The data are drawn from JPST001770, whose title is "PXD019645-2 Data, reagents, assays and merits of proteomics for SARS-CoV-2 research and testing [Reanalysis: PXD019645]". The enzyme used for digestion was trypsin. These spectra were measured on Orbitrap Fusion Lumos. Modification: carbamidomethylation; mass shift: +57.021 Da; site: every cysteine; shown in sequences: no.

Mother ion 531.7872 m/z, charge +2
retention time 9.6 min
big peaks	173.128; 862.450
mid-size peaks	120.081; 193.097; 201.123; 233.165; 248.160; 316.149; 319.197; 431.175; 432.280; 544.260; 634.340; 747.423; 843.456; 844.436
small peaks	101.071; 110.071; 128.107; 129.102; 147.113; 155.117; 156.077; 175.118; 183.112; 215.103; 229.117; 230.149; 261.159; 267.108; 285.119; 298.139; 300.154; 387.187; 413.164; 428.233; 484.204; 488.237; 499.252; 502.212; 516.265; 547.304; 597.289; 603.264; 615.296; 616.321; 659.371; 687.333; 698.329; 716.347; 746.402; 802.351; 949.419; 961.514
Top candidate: TVDISDLATK
Reliability: 0.99
Modified residues: none; Calculated monoisotopic mass: 1061.5605 Da; Explained intensity: 78%; Backbone bonds with an ion: 9 of 9; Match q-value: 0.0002; Observed mass: 1061.560 Da
Fragment annotation: y1-H2O+ (129.102), y1+ (147.113), a2+ (173.128), b2-H2O+ (183.112), b2+ (201.123), int(VD) (215.103), int(DI) (229.117), y2-H2O+ (230.149), y2+ (248.160), b3-H2O+ (298.139), int(DLA) (300.154), b3+ (316.149), y3+ (319.197), int(SDLA) (387.187), int(DISD) (431.175), y4+ (432.280), b5+ (516.265), y5+ (547.304), y6+ (634.340), y7+ (747.423), y8-H2O+ (844.436), y8+ (862.450), y9+ (961.514)